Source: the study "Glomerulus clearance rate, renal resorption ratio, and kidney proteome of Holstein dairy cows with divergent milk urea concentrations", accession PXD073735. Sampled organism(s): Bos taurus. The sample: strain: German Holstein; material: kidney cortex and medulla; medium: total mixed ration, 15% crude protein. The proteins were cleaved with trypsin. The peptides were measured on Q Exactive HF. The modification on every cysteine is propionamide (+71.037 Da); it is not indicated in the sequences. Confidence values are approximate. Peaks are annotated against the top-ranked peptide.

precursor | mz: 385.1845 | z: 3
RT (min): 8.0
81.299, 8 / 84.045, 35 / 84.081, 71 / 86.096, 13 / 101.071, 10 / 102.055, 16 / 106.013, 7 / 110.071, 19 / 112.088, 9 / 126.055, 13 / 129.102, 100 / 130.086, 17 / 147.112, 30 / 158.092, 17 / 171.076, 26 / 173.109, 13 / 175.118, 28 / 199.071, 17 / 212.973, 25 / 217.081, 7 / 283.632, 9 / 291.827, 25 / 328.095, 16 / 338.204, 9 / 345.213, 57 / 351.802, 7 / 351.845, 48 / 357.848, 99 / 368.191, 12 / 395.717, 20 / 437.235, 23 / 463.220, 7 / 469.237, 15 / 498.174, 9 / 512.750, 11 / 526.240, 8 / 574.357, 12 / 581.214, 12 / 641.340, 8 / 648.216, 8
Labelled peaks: 84.045 (imm E-H2O), 84.081 (imm K-NH3), 102.055 (a1), 129.102 (y1-H2O), 130.086 (y1-NH3), 147.112 (y1), 173.109 (y3^2+), 199.071 (b2-H2O), 217.081 (b2), 338.204 (y6^2+), 345.213 (y3), 395.717 (y7^2+), 437.235 (y8-CH4SO^2+), 469.237 (y8^2+), 512.750 (y9^2+), 574.357 (y5)
Candidates:
- ESM[Oxidation]DTTKPTK (0.99)
Elemental formula: C46H80N12O20S
Monoisotopic mass: 1152.5333 Da
Explained intensity: 51%
Organism: Bos taurus
Neutral mass: 1152.532 Da